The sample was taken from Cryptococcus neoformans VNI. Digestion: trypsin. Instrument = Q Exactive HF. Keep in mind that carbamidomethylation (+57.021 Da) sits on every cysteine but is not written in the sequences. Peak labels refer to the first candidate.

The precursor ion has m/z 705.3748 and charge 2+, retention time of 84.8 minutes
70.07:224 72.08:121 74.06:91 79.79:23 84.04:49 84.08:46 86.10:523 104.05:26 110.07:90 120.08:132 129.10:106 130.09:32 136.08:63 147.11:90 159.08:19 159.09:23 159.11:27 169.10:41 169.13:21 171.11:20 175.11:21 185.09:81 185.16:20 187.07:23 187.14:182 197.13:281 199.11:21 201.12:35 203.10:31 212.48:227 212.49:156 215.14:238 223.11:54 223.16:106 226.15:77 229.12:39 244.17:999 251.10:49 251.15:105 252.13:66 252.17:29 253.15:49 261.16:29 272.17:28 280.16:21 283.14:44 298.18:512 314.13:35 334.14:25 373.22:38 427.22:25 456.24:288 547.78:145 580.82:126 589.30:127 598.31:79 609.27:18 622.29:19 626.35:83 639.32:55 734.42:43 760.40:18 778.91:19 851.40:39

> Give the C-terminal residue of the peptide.
It is lysine (K).

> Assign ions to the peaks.
y1 +K: 147.11
y2 +P: 244.17
y4 +PD: 456.24
y6 +GI: 626.35
y10++: 547.78
b2 +IT: 215.14
y1-H2O: 129.10
y1-NH3: 130.09
y2-H2O: 226.15
y11-H2O++: 589.30
b2-H2O: 197.13
b3-H2O: 298.18
a2: 187.14
int. PA: 169.10
int. GI: 171.11
int. TT-CO: 175.11
int. TT-H2O: 185.09
int. TP: 199.11
int. TT: 203.10
int. PAN: 283.14
int. PANWGI: 639.32
immonium P: 70.07
immonium T: 74.06
immonium K-NH3: 84.08
immonium L/I: 86.10
immonium W: 159.09

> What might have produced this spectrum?
ITTPANWGIPDPK
Est. probability: 0.99
Lower-ranked matches: -

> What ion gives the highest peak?
The signal at m/z 244.17 corresponds to y2, namely the last 2 residues (PK), charge 1+.

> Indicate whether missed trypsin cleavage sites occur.
Missed sites: 0.